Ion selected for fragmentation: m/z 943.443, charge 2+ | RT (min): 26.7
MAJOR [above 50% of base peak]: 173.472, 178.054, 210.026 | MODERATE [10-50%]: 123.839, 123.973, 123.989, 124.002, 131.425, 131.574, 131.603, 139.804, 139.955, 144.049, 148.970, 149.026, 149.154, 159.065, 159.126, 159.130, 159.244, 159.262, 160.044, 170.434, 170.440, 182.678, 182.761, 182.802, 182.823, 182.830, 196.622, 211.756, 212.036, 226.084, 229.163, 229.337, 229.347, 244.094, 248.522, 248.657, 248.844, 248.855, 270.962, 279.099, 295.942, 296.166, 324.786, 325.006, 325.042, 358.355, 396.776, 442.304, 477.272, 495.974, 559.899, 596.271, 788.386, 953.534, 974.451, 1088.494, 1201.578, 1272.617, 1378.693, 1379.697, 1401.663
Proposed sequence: ENIQEAINGETYEFTK
Estimated confidence: probable, 90%
Modifications: none | Calculated monoisotopic mass: 1884.8741 Da | Cleavages seen: 7 of 15 | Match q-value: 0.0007 | Protein: Rubrerythrin (KsCSTR_42750, A0A2C9CI92) | Protein's organism: Kuenenia stuttgartiensis
Assigned peaks:
788.39,y6
974.45,y8
1088.49,y9
1201.58,y10
1272.62,y11
1401.66,y12
244.09,b2
226.08,b2-H2O
596.27,b5-H2O

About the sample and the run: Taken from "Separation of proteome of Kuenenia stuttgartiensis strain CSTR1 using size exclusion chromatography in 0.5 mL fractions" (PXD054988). In terms of species, the sample is from Candidatus Kuenenia stuttgartensis. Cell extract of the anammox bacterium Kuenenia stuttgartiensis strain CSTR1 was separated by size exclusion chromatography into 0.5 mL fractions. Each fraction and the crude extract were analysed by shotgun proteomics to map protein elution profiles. Conditions of this sample: run type: fraction series; strain: CSTR1; material: cell extract; extract: size exclusion fraction F18 (0.5 mL); fraction: F18. The protease used was trypsin. Fragmentation by HCD; spectra measured on Orbitrap Fusion.